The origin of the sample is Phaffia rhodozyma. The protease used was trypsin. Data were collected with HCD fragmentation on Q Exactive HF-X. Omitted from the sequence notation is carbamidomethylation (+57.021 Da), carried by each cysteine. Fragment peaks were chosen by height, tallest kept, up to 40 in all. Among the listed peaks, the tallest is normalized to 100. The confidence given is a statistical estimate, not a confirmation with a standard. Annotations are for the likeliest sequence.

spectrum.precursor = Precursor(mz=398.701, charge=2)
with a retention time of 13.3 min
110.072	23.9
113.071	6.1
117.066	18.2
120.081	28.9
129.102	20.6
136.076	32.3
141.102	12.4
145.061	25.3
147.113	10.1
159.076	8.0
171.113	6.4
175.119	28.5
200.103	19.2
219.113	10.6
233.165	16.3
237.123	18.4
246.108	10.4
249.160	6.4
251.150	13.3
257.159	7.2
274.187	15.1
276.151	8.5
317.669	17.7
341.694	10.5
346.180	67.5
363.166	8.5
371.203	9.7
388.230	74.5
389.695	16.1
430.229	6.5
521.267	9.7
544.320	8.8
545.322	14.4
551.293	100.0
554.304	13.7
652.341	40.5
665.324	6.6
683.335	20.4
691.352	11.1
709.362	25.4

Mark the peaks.
175.119  y1 +R
274.187  y2 +V
388.230  y3 +N
551.293  y4 +Y
276.151  y4++
652.341  y5 +T
709.362  y6 +G
145.061  b2 +SG
246.108  b3 +T
257.159  y2-NH3
371.203  y3-NH3
317.669  y5-H2O++
691.352  y6-H2O
346.180  y6-H2O++
117.066  a2
389.695  prec-H2O++
159.076  int. GT
136.076  Y immonium

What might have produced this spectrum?
SGTYNVR (firm, 99%)

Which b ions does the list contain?
b2 and b3.